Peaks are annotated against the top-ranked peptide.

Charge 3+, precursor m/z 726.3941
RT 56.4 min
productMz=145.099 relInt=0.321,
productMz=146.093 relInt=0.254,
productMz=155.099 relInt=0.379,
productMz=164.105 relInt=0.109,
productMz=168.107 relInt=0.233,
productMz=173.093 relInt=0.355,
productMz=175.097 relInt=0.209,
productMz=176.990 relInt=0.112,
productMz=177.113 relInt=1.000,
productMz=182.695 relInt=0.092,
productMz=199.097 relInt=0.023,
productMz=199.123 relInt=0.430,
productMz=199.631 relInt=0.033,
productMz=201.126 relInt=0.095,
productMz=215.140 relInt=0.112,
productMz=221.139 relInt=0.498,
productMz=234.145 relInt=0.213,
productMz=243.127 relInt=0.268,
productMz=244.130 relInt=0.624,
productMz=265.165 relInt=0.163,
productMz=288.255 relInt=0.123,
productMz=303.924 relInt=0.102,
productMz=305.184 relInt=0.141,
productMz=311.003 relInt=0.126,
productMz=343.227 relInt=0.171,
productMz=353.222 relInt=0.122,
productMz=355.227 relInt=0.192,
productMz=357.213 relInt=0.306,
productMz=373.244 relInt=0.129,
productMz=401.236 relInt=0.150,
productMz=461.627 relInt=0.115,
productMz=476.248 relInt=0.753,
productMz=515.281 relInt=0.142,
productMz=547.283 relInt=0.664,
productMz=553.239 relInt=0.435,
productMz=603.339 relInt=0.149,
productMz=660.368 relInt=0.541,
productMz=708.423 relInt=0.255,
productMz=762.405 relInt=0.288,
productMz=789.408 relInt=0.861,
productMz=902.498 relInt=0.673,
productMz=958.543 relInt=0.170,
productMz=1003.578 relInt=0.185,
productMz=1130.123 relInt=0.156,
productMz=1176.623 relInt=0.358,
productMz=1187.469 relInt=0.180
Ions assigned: {"a(2)": 145.099, "b(2)": 173.093, "int(LT)": 215.140, "y(2)": 234.145, "b(3)": 244.130, "y(3)": 305.184, "b(4)": 357.213, "y(5)": 476.248, "y(6)": 547.283, "y(7)": 660.368, "b(7)": 762.405, "y(8)": 789.408, "y(9)": 902.498, "b(11)": 1176.623}
Candidate: TAAILEYLTAEVLELAGNASK
Confidence: 99%
Modified residues: none
Formula: C97H161N23O33
Theoretical neutral mass: 2176.1627 Da
Error: -1.0 ppm
Backbone bonds with an ion: 12 of 20
Protein match: Probable histone H2A variant 3 (At1g52740, Q9C944)
Organism: Arabidopsis thaliana
Precursor neutral mass: 2176.160 Da

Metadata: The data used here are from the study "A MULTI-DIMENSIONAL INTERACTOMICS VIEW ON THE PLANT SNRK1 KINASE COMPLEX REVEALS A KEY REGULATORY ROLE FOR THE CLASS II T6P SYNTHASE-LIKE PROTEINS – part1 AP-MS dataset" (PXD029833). Sample organism: Arabidopsis thaliana. The enzyme used for digestion was trypsin.